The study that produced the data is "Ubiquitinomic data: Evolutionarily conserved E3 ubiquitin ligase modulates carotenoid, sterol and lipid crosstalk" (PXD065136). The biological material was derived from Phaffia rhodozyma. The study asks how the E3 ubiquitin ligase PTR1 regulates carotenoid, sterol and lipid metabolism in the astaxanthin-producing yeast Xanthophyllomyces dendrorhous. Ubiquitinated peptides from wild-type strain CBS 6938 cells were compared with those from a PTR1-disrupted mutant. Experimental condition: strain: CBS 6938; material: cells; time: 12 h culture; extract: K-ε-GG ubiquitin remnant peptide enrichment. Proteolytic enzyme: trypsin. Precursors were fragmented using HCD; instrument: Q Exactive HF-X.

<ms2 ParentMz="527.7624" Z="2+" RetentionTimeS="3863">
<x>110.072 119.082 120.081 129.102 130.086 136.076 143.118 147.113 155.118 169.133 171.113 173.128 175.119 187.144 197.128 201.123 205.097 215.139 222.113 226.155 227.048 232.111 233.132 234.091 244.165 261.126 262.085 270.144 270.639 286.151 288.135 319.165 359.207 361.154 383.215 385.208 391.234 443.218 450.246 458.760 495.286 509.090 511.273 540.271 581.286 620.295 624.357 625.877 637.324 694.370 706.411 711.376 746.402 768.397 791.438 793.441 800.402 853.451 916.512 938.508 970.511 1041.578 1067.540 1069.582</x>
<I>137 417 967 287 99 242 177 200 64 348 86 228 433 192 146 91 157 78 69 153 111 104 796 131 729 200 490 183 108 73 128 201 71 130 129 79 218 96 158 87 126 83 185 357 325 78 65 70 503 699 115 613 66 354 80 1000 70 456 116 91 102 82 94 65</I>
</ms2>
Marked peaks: 175.119 y1, 450.246 y3, 581.286 y4, 694.370 y5, 793.441 y6, 262.085 b2, 361.154 b3, 286.151 y2-NH3, 234.091 a2, 120.081 Imm-F
Leading candidate: TC[Carbamidomethyl]VLMFQR [very strong, 99%]
PTMs: carbamidomethylation on C2; Chemical formula: C45H75N13O12S2; Monoisotopic mass: 1053.5100 Da; Bonds covered: 5 of 7; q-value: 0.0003; Source protein: rRNA adenine N(6)-methyltransferase (A0A0F7SG40); Neutral mass: 1053.510 Da; Order not shown by the fragments: T1-C2, F6-Q7
Another precursor seems to contribute: FGTVGLNPTRPAYVPPHMR/4 at m/z 528.28, with 205.097 b2, 443.218 y3, 540.271 y4, 637.324 y5, 1067.540 y9